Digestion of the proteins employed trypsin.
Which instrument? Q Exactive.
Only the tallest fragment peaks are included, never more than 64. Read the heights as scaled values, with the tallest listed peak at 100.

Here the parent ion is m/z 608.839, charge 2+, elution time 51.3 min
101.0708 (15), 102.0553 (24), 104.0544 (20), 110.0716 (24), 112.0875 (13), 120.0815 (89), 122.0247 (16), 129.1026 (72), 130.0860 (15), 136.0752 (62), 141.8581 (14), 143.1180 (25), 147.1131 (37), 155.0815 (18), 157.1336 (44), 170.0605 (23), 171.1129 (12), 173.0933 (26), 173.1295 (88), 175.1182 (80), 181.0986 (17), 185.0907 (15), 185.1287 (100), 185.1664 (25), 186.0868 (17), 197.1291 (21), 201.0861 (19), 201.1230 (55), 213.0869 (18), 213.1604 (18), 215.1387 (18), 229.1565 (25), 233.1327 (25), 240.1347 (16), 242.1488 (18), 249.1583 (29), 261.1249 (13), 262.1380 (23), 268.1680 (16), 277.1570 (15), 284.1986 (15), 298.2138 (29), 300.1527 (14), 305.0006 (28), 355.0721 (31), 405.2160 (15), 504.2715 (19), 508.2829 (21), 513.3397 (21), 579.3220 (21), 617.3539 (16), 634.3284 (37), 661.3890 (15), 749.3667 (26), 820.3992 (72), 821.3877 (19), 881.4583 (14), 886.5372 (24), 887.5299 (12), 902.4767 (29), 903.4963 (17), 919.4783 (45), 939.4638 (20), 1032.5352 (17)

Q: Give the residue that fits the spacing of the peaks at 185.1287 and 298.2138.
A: The step is 113.0851; leucine or isoleucine (L/I) has residue mass 113.0841 and matches it.

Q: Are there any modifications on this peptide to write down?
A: None.

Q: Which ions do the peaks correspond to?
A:
175.1182  y(1)
634.3284  y(6)
749.3667  y(7)
820.3992  y(8)
919.4783  y(9)
1032.5352  y(10)
185.1287  b(2)
298.2138  b(3)
157.1336  a(2)
284.1986  internal-AIV
104.0544  M immonium
112.0875  R-NH3 immonium

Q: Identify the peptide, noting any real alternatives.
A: LAIVADMGSLAR - 0.99

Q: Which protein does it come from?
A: Enoyl-CoA hydratase echA21 (echA8_8, A0A0E8B8A5), residues 170 to 181 (shared; other genes: 5).